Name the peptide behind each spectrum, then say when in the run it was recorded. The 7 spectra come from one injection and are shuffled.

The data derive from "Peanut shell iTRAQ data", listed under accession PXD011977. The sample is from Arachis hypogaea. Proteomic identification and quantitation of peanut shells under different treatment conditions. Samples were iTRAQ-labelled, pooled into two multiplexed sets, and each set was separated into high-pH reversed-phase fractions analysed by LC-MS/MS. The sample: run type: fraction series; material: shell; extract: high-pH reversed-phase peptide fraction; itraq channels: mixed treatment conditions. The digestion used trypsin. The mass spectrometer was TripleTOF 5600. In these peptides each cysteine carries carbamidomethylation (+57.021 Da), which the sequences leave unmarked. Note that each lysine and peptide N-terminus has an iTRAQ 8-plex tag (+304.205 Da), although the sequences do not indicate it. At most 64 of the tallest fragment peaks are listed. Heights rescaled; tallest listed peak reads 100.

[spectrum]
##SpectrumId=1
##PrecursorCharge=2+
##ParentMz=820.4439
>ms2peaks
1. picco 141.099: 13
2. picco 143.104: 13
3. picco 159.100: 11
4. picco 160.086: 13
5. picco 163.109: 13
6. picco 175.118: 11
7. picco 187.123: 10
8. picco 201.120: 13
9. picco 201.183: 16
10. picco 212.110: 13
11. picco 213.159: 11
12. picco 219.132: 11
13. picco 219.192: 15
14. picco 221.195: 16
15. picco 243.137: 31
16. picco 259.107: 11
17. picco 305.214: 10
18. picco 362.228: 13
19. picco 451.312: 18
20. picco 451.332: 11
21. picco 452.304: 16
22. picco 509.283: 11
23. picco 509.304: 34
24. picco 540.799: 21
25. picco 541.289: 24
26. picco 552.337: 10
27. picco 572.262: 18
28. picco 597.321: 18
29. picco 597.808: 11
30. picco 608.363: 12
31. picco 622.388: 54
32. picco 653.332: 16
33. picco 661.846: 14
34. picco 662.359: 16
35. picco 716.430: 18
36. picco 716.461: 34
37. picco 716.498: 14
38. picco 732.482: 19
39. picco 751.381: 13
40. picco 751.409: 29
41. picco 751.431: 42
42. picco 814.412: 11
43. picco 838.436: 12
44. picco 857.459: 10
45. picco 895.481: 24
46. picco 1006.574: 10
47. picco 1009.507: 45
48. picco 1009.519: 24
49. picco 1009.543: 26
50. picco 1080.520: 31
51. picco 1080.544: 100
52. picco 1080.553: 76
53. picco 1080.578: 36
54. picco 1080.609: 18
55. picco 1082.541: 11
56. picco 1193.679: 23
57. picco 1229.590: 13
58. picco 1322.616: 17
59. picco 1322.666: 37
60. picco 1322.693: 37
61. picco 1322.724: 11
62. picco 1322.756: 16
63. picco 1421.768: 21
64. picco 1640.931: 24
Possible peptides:
* GFLESGNALEVLS (0.99)
Labelled peaks: {"b8": 1080.553, "b3": 622.388, "b4": 751.431, "b10": 1322.693, "b2": 509.304, "b6": 895.481, "b7": 1009.519, "b11": 1421.768, "y2-H2O": 201.120, "b1": 362.228, "y2": 219.132, "whole tag": 305.214}
RT: 48.8 min

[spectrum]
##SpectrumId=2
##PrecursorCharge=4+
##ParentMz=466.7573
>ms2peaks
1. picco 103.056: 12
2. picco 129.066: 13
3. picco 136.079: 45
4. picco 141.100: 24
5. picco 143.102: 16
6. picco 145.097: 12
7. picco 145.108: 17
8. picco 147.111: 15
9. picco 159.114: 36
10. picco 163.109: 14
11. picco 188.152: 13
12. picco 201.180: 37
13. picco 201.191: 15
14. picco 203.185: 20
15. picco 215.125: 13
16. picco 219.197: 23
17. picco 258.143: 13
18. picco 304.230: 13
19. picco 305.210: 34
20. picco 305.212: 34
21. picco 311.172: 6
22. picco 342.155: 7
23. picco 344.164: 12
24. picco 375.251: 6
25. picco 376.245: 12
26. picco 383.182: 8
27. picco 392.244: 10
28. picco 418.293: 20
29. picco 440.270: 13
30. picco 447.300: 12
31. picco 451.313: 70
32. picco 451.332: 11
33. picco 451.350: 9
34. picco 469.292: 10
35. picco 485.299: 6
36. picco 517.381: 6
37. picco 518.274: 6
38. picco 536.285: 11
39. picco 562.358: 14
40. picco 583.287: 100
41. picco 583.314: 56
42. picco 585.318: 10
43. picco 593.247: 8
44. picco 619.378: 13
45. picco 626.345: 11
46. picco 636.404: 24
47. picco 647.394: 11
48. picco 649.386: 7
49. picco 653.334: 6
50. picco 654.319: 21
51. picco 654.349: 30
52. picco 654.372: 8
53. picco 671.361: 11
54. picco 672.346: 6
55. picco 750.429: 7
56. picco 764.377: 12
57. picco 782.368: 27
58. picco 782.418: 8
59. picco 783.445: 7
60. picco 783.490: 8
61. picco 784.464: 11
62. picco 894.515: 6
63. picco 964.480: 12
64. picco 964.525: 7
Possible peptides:
* YDAQISVFGQK (0.98)
Labelled peaks: {"y1": 451.313, "b2": 583.314, "Imm-Y": 136.079, "b3": 654.349, "y3": 636.404, "y2-NH3": 562.358, "y3-NH3": 619.378, "b4-H2O": 764.377, "a3": 626.345, "y4²⁺": 392.244, "b4": 782.418, "y4": 783.490, "b6-H2O": 964.525, "y6²⁺": 485.299}
RT: 27.5 min

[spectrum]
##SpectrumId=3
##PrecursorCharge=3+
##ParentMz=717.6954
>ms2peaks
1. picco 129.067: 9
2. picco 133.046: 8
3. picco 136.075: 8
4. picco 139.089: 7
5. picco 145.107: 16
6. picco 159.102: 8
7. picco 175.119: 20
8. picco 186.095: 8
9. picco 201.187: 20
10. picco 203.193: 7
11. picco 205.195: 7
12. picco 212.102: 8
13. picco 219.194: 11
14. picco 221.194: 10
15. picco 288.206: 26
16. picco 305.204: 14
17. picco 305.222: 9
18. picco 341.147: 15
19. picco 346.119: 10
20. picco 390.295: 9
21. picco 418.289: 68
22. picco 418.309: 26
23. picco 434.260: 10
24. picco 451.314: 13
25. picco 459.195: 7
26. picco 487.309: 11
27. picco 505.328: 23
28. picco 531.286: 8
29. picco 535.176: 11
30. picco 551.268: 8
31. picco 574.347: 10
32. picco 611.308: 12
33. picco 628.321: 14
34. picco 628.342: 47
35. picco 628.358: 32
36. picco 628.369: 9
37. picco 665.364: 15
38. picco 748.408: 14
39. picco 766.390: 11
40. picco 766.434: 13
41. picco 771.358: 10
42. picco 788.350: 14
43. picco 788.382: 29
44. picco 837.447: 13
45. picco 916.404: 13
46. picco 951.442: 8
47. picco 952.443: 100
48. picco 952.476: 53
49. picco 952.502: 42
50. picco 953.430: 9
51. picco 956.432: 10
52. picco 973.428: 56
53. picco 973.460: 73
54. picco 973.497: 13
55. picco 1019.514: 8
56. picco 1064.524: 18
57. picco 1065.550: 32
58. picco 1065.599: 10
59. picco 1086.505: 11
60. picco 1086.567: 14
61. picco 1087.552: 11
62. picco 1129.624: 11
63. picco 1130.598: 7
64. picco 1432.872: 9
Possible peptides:
* ISCTADIIGQCPNELR (0.99)
Labelled peaks: {"y8": 973.460, "b1": 418.289, "b6": 952.476, "y5": 628.342, "b7": 1065.550, "y6": 788.382, "y2": 288.206, "b2": 505.328, "y1": 175.119, "internal PNE": 341.147, "b3": 665.364, "b4-H2O": 748.408, "b5": 837.447, "y5-NH3": 611.308, "b2-H2O": 487.309, "internal GQC": 346.119, "y8-NH3": 956.432, "y6-NH3": 771.358, "a1": 390.295, "y4": 531.286, "internal PN": 212.102}
RT: 31.2 min

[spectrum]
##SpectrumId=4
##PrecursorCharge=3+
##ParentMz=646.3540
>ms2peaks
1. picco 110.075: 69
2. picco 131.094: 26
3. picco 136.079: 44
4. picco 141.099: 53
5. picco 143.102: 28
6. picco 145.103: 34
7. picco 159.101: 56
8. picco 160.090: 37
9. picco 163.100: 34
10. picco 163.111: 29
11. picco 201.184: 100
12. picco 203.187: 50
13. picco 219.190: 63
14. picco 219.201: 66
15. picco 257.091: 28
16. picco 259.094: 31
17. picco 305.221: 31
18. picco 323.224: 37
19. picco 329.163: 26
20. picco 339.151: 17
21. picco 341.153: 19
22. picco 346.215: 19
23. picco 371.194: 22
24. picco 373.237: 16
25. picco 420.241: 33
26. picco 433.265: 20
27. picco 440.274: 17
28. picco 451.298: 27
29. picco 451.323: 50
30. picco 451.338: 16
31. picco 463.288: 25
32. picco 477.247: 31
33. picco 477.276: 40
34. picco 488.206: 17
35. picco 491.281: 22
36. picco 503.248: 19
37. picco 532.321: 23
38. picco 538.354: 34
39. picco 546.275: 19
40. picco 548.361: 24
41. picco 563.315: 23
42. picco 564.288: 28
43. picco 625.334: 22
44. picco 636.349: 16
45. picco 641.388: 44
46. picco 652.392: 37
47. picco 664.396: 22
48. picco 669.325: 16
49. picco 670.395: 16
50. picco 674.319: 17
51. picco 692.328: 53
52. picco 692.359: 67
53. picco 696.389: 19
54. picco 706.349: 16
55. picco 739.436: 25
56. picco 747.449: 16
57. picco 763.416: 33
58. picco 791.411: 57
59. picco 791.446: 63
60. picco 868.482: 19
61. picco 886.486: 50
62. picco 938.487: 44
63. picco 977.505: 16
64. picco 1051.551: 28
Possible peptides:
* GDSQVFLFSNSK (0.99)
Labelled peaks: {"b4": 692.359, "b5": 791.411, "y5": 886.486, "y1": 451.323, "b6": 938.487, "y3": 652.392, "y2": 538.354, "b3": 564.288, "y4": 739.436, "y6-H2O²⁺": 491.281, "b3-H2O": 546.275, "y5-H2O": 868.482}
RT: 28.1 min

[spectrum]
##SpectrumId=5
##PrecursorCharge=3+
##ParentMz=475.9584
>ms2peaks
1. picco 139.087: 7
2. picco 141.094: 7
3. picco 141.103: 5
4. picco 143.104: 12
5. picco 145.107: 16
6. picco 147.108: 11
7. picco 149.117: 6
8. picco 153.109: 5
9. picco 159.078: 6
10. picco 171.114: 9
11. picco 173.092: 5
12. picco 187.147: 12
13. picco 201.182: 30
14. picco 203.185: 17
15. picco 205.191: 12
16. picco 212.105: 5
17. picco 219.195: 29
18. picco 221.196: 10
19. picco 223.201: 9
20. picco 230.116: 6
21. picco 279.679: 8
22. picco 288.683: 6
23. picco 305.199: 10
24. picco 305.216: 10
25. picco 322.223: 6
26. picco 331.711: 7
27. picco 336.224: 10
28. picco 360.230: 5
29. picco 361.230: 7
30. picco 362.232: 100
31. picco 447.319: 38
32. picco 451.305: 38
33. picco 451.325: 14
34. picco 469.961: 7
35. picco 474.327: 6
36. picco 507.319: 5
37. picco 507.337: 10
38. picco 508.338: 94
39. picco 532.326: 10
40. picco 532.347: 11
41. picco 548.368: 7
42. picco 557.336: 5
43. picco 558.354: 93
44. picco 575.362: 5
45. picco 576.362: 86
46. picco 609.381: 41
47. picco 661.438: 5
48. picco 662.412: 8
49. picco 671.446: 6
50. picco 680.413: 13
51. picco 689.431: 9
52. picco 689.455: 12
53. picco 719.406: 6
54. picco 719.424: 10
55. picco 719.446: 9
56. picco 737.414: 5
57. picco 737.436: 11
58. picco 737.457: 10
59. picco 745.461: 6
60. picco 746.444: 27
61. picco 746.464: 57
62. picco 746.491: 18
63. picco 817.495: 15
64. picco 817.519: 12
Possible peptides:
* GITLGATGK (0.99)
Labelled peaks: {"b1": 362.232, "y2": 508.338, "b3-H2O": 558.354, "b3": 576.362, "b5": 746.464, "y3": 609.381, "a2": 447.319, "y1": 451.325, "y4": 680.413, "b4": 689.455, "b6": 817.519, "y5": 737.436, "y3²⁺": 305.199, "y5-H2O": 719.446, "y4-H2O": 662.412, "a3": 548.368, "y4-H2O²⁺": 331.711, "parent-H2O³⁺": 469.961, "b4-H2O": 671.446, "internal AT": 173.092}
RT: 13.2 min

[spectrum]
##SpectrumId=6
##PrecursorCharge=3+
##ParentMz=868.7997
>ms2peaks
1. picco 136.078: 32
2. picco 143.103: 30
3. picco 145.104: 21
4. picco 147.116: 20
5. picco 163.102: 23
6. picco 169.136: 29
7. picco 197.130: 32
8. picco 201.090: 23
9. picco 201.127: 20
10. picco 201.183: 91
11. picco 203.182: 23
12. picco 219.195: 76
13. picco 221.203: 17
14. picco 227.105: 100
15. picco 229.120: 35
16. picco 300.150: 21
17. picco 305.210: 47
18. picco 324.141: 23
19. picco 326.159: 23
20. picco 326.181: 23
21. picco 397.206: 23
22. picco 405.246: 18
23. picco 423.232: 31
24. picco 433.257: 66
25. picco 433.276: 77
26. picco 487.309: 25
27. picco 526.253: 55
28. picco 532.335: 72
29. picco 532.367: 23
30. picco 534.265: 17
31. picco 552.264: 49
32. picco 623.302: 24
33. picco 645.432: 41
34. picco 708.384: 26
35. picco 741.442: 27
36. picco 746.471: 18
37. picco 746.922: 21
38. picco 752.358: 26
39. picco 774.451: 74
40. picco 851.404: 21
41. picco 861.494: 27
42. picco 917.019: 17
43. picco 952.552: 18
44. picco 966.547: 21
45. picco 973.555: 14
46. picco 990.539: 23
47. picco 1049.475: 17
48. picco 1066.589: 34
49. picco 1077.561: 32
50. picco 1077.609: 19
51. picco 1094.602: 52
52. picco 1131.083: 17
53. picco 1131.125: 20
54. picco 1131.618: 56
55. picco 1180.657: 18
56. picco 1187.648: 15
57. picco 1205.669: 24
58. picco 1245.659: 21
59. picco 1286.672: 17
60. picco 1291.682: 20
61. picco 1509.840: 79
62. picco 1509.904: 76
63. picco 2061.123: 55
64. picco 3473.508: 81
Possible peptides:
* QVLESESKPEPVEAEVEP (0.99)
Labelled peaks: {"y2-H2O": 227.105, "y11-H2O": 1509.840, "b1": 433.276, "b2": 532.335, "b13": 2061.123, "y5-H2O": 526.253, "internal PEPVE": 552.264, "whole tag": 305.210, "b3": 645.432, "b14²⁺": 1066.589, "b7": 1077.561, "b5": 861.494, "internal PEPVEA": 623.302, "b6": 990.539, "internal PVEA": 397.206, "y8-H2O": 851.404, "b8-NH3²⁺": 746.922, "b12²⁺": 966.547, "b15²⁺": 1131.125, "b16²⁺": 1180.657, "b11²⁺": 917.019}
RT: 22.6 min

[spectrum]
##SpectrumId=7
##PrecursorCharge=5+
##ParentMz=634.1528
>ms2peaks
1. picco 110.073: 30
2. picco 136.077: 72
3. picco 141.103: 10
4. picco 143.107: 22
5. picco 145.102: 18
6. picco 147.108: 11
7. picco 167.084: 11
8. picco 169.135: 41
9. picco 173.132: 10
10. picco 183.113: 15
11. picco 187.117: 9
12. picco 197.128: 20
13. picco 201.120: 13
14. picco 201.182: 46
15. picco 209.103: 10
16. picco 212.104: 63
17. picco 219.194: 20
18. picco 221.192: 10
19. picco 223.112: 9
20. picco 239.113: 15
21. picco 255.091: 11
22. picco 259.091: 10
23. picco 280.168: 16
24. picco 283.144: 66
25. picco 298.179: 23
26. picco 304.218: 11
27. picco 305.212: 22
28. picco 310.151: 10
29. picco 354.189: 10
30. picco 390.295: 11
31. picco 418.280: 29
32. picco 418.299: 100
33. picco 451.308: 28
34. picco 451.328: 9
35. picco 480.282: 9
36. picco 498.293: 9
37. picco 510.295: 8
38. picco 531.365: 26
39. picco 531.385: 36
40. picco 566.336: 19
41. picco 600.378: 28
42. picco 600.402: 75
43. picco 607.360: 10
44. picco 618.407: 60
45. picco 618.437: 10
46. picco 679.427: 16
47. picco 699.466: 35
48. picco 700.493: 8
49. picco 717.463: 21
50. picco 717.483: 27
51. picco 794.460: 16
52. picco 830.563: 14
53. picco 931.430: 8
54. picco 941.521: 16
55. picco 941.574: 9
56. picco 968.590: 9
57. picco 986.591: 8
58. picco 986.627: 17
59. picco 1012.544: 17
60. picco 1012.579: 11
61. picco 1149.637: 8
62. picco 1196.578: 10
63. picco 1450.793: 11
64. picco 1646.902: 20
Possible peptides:
* ILSVISSYPNAAPVTVTHAFDLDK (0.99)
Labelled peaks: {"b1": 418.299, "b3-H2O": 600.402, "Imm-Y": 136.077, "internal PN": 212.104, "b3": 618.407, "internal PV-CO": 169.135, "b2": 531.385, "b4-H2O": 699.466, "Imm-H": 110.073, "b4": 717.483, "internal PVT": 298.179, "whole tag": 305.212, "internal PV": 197.128, "y12": 1646.902, "y2": 566.336, "b7-H2O": 986.627, "y4": 794.460, "y5": 941.521, "y3": 679.427, "internal PVT-H2O": 280.168, "internal TH": 239.113, "b5": 830.563, "y10": 1450.793, "y6": 1012.579, "a1": 390.295, "internal THA": 310.151, "internal HA": 209.103, "internal PVTVT": 498.293, "y7": 1149.637}
RT: 54.7 min